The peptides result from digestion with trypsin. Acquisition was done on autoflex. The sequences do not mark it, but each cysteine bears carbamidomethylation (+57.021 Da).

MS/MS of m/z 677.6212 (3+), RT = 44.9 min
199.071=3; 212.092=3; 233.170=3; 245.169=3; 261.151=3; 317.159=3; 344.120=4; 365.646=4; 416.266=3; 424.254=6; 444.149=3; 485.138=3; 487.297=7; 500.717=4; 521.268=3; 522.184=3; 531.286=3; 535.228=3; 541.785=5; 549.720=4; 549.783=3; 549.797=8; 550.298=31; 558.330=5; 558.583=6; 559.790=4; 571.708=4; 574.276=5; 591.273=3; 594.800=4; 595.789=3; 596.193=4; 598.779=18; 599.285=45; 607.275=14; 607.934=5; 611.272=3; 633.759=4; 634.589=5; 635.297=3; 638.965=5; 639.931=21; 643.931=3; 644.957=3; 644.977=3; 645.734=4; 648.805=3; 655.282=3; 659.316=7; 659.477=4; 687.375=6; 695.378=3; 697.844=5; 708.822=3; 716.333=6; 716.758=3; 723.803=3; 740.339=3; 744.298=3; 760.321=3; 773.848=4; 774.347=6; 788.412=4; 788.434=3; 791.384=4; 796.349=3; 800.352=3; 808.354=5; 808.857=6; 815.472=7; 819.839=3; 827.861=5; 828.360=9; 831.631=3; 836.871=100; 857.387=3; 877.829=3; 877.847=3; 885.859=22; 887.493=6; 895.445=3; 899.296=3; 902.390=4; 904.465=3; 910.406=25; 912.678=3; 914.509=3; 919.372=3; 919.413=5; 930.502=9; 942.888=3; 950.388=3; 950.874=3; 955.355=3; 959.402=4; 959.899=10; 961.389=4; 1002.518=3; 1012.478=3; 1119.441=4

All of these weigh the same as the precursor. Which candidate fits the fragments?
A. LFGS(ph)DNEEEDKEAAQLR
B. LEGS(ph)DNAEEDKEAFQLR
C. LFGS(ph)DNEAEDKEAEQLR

A. Number of matched b and y ions: 12 for A, 2 for B and 7 for C.

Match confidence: 0.99
Marked peaks: 416.266 [y3], 487.297 [y4], 521.268 [y9-H2O++], 558.330 [y5], 594.800 [y10++], 639.931 [y16+++], 644.977 [parent-H3PO4+++], 659.316 [y11++], 687.375 [y6], 716.333 [y12++], 723.803 [b13-H3PO4++], 773.848 [y13++], 774.347 [y13++ iso1], 808.354 [y14-H3PO4++], 808.857 [y14-H3PO4++ iso1], 815.472 [y7], 836.871 [y15-H3PO4++], 885.859 [y15++], 910.406 [y16-H3PO4++], 930.502 [y8], 950.388 [y16-H2O++], 950.874 [y16-NH3++], 959.402 [y16++]